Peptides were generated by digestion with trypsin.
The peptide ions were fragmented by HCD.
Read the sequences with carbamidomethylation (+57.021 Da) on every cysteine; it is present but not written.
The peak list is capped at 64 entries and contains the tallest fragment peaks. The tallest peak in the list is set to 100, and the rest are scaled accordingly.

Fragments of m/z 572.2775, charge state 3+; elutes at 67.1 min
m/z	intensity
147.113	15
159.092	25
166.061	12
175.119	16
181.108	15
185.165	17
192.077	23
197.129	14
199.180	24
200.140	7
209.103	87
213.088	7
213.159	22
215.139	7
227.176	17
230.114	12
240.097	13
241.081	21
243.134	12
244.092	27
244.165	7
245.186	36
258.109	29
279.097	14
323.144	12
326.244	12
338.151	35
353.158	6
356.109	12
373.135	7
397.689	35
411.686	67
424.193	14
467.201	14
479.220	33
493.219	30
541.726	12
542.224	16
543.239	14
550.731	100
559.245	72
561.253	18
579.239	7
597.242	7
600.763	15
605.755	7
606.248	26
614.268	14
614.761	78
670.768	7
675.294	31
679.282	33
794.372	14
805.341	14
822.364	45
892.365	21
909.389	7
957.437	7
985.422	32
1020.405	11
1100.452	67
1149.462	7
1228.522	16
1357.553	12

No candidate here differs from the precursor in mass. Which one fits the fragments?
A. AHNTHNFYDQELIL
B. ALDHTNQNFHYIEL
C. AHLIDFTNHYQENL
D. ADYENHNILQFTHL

Result: A, AHNTHNFYDQELIL. Looking at matched b and y ions, we get 17 for A, 0 for B, 1 for C and 0 for D.

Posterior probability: 0.99
Explained peaks:
mz,ion
181.108,a2
209.103,b2
215.139,EL-CO internal
227.176,y2-H2O
230.114,QE-CO internal
240.097,QE-H2O internal
243.134,EL internal
244.092,DQ internal
245.186,y2
258.109,QE internal
279.097,YD internal
323.144,b3
338.151,b6++
353.158,HNT internal
373.135,DQE internal
411.686,b7++
424.193,b4
467.201,NTHN internal
493.219,b8++
541.726,b9-H2O++
542.224,b9-NH3++
543.239,b5-H2O
550.731,b9++
561.253,b5
605.755,b10-H2O++
606.248,b10-NH3++
614.761,b10++
670.768,b11-NH3++
675.294,b6
679.282,b11++
794.372,a7
805.341,b7-NH3
822.364,b7
957.437,a8
985.422,b8
1100.452,b9
1228.522,b10
1357.553,b11